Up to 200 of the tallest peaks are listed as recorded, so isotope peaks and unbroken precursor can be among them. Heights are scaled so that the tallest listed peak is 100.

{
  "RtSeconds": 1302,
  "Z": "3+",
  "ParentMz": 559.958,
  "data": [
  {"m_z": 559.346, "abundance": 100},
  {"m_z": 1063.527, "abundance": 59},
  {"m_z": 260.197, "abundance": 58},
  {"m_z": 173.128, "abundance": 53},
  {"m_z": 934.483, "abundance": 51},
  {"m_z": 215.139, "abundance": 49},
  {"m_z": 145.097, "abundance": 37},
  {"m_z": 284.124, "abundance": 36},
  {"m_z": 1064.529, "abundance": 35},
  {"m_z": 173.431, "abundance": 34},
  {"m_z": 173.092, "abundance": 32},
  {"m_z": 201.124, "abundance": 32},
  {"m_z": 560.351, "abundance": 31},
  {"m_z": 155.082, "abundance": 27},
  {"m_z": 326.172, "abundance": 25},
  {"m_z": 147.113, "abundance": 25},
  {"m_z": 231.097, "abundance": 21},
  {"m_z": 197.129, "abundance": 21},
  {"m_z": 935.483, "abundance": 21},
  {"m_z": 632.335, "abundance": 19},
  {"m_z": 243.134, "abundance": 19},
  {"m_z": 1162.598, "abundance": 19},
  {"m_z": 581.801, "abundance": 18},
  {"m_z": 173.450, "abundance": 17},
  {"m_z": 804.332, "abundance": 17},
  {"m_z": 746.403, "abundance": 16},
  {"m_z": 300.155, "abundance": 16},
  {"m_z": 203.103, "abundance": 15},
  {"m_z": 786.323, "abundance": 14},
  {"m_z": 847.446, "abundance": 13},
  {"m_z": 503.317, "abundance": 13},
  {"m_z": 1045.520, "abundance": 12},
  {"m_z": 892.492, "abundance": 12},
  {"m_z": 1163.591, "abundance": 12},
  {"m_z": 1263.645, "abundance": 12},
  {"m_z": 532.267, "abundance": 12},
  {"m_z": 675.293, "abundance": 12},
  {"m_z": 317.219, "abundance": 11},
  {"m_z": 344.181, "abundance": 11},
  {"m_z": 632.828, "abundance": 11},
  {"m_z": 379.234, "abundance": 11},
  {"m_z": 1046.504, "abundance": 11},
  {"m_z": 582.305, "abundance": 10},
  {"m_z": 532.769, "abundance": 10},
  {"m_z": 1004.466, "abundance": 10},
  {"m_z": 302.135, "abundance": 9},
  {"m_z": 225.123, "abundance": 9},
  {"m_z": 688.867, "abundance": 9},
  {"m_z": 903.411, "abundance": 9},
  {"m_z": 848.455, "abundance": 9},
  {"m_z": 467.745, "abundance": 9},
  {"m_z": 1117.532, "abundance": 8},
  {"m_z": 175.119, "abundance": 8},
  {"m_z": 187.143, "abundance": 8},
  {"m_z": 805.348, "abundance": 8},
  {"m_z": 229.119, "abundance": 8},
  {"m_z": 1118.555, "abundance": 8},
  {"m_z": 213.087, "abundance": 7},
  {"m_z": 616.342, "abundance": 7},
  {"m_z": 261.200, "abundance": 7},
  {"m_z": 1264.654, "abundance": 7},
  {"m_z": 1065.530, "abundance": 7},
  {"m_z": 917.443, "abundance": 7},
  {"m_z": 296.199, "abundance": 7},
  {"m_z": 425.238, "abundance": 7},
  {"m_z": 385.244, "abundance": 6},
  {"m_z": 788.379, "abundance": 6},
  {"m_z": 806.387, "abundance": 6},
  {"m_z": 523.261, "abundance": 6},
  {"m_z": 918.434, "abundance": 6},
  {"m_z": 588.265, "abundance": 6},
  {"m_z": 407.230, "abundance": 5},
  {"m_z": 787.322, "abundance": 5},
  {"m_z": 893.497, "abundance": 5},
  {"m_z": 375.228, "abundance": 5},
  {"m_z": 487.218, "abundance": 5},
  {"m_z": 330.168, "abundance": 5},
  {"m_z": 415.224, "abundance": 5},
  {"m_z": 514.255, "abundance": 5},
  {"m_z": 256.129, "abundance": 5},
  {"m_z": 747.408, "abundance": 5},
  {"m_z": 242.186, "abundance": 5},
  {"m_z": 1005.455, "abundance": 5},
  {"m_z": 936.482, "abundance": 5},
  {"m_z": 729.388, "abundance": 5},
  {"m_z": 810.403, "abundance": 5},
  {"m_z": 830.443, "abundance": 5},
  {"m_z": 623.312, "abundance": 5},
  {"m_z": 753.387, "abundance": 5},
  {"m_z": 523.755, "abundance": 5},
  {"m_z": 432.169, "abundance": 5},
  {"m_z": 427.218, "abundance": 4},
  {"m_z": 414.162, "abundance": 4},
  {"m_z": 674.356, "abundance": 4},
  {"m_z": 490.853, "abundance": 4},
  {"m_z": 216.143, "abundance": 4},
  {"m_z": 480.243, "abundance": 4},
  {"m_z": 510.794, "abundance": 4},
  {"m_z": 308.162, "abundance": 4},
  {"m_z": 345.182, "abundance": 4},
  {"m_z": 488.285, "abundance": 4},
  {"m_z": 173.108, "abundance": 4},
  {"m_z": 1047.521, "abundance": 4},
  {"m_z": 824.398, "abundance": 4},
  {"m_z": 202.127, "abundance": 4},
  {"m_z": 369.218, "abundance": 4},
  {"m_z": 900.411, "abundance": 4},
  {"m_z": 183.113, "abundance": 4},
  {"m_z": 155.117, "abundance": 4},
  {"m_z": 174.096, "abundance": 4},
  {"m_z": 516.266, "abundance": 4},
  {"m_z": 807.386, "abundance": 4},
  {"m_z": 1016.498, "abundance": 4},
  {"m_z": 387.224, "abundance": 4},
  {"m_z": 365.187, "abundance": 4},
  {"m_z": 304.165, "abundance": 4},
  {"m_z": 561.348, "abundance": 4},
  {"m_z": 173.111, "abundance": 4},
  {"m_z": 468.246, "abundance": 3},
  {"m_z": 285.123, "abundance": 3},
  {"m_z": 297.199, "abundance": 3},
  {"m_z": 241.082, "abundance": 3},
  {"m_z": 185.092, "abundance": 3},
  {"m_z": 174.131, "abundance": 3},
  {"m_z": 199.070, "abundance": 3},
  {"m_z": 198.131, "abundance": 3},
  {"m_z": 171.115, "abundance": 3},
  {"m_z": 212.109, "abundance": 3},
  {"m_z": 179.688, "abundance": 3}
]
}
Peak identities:
145.097  a2
147.113  y1
155.082  b2-18
173.092  b2
173.128  int. TV-28
183.113  int. TV-18
187.143  int. LT-28
197.129  int. LT-18
198.131  int. LT-18+i
201.124  int. TV
202.127  int. TV+i
203.103  int. TE-28
213.087  int. TE-18
215.139  int. LT
216.143  int. LT+i
225.123  int. EL-18
229.119  int. VE
231.097  int. TE
242.186  y2-18
243.134  int. EL
260.197  y2
261.200  y2+i
284.124  b3-18
302.135  b3
326.172  int. TEL-18
330.168  int. TVE
344.181  int. TEL
345.182  int. TEL+i
375.228  y3
387.224  a4
415.224  b4
467.745  y8^2
468.246  y8^2+i
487.218  int. NEKD
503.317  y4
516.266  b5
523.261  y9-18^2
523.755  y9-17^2
532.267  y9^2
532.769  y9^2+i
581.801  y10^2
582.305  y10^2+i
688.867  y12^2
746.403  y6
747.408  y6+i
753.387  y13^2
847.446  y7
848.455  y7+i
934.483  y8
935.483  y8+i
936.482  y8+2i
1045.520  y9-18
1046.504  b10
1063.527  y9
1064.529  y9+i
1065.530  y9+2i
1162.598  y10
1163.591  y10+i
1263.645  y11
1264.654  y11+i
Best candidate: ATELTVESTNEKDLK (almost certain, 99%)
Modified residues: none
Molecular formula: C70H120N18O29
Calculated monoisotopic mass: 1676.8469 Da
Intensity explained: 62%
Cleavages seen: 13 of 14
Protein: Cell wall binding protein cwp2 (cwp2, Q183M5)
Protein positions: 297-311
Organism: Clostridioides difficile
Precursor neutral mass: 1676.852 Da
Order not fixed by the main ion series: A1-T2

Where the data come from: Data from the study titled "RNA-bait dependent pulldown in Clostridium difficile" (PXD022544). The sample comes from Clostridioides difficile 630. RNA-binding proteins of Clostridium difficile strain 630 were captured from cell lysate with biotinylated bait RNAs on streptavidin beads and identified by mass spectrometry. The proteins had been digested by trypsin. The instrument was Orbitrap Fusion, and the fragmentation method was HCD.